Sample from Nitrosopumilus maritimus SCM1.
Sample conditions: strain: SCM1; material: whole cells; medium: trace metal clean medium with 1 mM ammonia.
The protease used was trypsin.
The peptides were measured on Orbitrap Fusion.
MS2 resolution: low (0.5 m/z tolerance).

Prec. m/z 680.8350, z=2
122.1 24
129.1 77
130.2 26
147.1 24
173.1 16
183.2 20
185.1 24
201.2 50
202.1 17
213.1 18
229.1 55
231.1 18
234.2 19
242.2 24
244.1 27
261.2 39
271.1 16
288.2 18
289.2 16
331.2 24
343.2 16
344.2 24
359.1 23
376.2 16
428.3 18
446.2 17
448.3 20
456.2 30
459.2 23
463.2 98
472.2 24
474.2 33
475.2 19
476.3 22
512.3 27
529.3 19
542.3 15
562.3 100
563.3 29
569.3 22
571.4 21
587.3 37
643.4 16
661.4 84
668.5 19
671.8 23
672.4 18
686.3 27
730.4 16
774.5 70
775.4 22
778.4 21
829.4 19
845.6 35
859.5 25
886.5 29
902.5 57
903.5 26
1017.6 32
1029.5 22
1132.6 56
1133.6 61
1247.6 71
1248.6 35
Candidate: IDDDGALVVSDNK 99%
Modified residues: none
Calculated mass: 1359.6518 Da
Mass error: +2.7 ppm
Share of listed intensity explained: 60%
Cleavages seen: 12 of 12
Protein: Biotin--acetyl-CoA-carboxylase ligase (Nmar_0984, A9A3E8)
Organism: Nitrosopumilus maritimus
Residues the ladder does not order: none
Peak annotations:
| m/z | ion |
|---|---|
| 147.1 | y1 |
| 261.2 | y2 |
| 376.2 | y3 |
| 463.2 | y4 |
| 562.3 | y5 |
| 661.4 | y6 |
| 331.2 | y6²⁺ |
| 774.5 | y7 |
| 845.6 | y8 |
| 902.5 | y9 |
| 1017.6 | y10 |
| 1132.6 | y11 |
| 1247.6 | y12 |
| 229.1 | b2 |
| 344.2 | b3 |
| 459.2 | b4 |
| 587.3 | b6 |
| 129.1 | y1-H2O |
| 359.1 | y3-NH3 |
| 446.2 | y4-NH3 |
| 643.4 | y6-H2O |
| 569.3 | b6-H2O |
| 201.2 | a2 |
| 671.8 | p-H2O²⁺ |
| 563.3 | y5 isotope |
| 775.4 | y7 isotope |
| 903.5 | y9 isotope |
| 1248.6 | y12 isotope |